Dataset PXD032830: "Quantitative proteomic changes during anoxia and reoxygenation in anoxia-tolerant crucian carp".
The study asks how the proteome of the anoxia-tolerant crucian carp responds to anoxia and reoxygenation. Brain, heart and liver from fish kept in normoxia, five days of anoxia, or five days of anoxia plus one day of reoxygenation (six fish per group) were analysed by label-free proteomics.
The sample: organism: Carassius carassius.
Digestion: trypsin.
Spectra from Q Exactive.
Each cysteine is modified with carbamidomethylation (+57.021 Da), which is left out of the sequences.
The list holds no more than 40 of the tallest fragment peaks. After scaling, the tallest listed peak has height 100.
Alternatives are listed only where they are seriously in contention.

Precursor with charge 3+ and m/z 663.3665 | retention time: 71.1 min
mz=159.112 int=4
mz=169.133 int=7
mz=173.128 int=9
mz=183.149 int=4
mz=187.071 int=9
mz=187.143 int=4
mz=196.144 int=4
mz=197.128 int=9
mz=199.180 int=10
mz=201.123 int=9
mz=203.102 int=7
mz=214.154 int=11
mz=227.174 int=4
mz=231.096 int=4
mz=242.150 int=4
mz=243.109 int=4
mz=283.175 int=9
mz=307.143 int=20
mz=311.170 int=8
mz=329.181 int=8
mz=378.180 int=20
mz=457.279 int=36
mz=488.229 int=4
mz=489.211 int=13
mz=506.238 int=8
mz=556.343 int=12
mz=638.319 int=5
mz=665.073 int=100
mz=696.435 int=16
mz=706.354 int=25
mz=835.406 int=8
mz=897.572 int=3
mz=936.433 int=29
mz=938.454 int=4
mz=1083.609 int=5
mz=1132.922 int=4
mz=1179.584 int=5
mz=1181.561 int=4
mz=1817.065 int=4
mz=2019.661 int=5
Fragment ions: 307.143 is y2, 378.180 is y3, 506.238 is y4, 706.354 is y6, 835.406 is y7, 936.433 is y8, 1179.584 is y11, 227.174 is b2, 696.435 is b6, 488.229 is y4-H2O, 489.211 is y4-NH3, 638.319 is y12-NH3 2+, 169.133 is b3-H2O 2+, 199.180 is a2, 311.170 is int(SIQ-H2O), 329.181 is int(SIQ)
Sequence: LLKVNQIGSVTESIQACK (possible); or LLKVNQIGSVTESLQACK (possible)
Leucine and isoleucine cannot be told apart here.
Precursor neutral mass: 1987.078 Da